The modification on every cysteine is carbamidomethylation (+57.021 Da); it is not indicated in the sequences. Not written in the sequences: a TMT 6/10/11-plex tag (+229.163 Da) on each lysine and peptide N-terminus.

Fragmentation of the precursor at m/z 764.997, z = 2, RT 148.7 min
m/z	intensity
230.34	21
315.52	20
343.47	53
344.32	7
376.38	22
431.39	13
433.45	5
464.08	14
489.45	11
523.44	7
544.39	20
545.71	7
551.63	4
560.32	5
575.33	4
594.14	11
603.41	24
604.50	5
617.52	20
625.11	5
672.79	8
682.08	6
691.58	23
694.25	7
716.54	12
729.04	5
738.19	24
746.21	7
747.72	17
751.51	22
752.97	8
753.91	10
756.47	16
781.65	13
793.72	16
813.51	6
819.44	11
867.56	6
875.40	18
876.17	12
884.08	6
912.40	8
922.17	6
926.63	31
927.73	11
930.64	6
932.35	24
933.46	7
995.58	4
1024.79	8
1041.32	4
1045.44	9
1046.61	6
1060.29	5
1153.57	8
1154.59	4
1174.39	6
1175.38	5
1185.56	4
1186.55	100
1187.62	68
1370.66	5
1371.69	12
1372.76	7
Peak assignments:
  343.47 b1
  376.38 y1
  464.08 y6++
  489.45 y2
  575.33 a3
  594.14 y8++
  603.41 b3
  604.50 b3 M+1
  617.52 y3
  716.54 y4
  813.51 b5
  926.63 y6
  927.73 y6 M+1
  1153.57 b8
  1154.59 b8 M+1
  1186.55 y8
  1187.62 y8 M+1
Shortlist: {"LPYPLVQIK": "99%"}
Mods: only the fixed ones | Intensity explained: 46% | Bonds covered: 6 of 8 | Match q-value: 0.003 | From protein: Cadherin-15 (Cdh15, P33146) | Protein positions: 60-68 | Protein's organism: Mus musculus | Order taken from the database: P2-Y3, P4-L5

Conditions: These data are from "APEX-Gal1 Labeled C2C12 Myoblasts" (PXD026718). Organism(s): Mus musculus. Recorded for this sample: strain: C2C12; material: myoblast cells; treatment: APEX-galectin-1 proximity labeling; extract: streptavidin enrichment of biotinylated proteins. Enzyme: trypsin. Fragmentation: CID; instrument: Orbitrap Fusion. Expect fragment mass errors of up to 0.5 m/z.